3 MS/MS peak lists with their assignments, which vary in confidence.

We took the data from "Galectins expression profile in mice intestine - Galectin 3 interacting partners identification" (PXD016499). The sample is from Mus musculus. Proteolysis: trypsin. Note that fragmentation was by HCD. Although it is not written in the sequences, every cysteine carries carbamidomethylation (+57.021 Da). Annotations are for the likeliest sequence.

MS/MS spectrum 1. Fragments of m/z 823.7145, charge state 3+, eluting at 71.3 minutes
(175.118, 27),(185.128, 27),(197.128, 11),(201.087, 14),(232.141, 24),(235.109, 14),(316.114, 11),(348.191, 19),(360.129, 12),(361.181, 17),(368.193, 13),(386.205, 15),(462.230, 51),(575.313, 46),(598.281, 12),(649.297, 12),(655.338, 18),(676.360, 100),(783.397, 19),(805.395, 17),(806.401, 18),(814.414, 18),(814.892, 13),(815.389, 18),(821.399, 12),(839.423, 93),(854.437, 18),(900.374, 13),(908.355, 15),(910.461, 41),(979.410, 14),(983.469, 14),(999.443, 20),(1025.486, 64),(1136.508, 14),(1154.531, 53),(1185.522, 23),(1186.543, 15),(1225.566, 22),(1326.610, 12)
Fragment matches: 175.118 [y1 +R], 232.141 [y2 +G], 361.181 [y3 +E], 462.230 [y4 +T], 575.313 [y5 +L], 676.360 [y6 +T], 839.423 [y7 +Y], 910.461 [y8 +A], 1025.486 [y9 +D], 1154.531 [y10 +E], 1225.566 [y11 +A], 1326.610 [y12 +T], 185.128 [b2 +AL], 386.205 [b4 +SN], 655.338 [b7 +PTA], 783.397 [b8 +Q], 854.437 [b9 +A], 983.469 [b10 +E], 1136.508 [y10-H2O], 368.193 [b4-H2O], 201.087 [internal AE], 235.109 [internal AY], 316.114 [internal AED], 598.281 [internal PTAQAE]
Candidates, best first:
  ALSNPTAQAECTAEDAYTLTEGR | 99%
Chemical formula: C101H161N29O41S; Matched intensity: 75%; Bond coverage: 18 of 22; From protein: NAD-dependent malic enzyme, mitochondrial (Me2, Q99KE1)

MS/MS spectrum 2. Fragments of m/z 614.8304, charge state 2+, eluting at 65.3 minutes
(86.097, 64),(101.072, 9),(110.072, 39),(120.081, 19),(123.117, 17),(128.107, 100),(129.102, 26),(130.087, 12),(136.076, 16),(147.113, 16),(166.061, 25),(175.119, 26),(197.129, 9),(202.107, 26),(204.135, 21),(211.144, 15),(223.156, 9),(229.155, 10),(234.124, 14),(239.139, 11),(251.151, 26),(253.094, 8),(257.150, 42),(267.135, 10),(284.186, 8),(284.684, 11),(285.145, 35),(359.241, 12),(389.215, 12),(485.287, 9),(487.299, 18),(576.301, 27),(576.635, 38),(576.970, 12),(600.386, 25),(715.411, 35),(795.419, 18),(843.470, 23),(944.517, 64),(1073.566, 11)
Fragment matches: 175.119 [y1 +R], 359.241 [y3 +AL], 487.299 [y4 +Q], 600.386 [y5 +I], 715.411 [y6 +D], 843.470 [y7 +Q], 944.517 [y8 +T], 1073.566 [y9 +E], 285.145 [b2 +(+42.01)-IE], 267.135 [b2-H2O], 128.107 [a1], 257.150 [a2], 86.097 [Imm-L/I], 101.072 [Imm-Q]
Candidates, best first:
  (+42.01)-IETQDIQALR | 75%

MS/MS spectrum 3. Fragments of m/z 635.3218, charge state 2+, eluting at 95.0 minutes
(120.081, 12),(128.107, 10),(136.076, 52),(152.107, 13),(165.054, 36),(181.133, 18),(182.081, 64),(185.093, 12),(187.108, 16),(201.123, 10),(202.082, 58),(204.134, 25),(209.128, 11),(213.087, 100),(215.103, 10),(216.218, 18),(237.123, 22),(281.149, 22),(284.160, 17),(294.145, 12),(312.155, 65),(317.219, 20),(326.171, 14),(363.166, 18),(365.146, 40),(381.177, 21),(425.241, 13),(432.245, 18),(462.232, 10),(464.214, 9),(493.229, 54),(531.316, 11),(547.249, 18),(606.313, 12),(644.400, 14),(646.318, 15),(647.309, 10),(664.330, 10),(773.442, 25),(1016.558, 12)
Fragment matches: 182.081 [y1 +Y], 281.149 [y2 +V], 493.229 [y4 +PD], 606.313 [y5 +L], 202.082 [b2 +SN], 365.146 [b3 +Y], 464.214 [b4 +V], 664.330 [b6 +SL], 646.318 [b6-H2O], 647.309 [b6-NH3], 312.155 [internal PDV], 326.171 [internal LPD], 425.241 [internal LPDV], 136.076 [Imm-Y]
Candidates, best first:
  SNYVSLLPDVY | 99%
Chemical formula: C59H88N12O19; Matched intensity: 46%; Bond coverage: 7 of 10; From protein: NAD-dependent malic enzyme, mitochondrial (Me2, Q99KE1)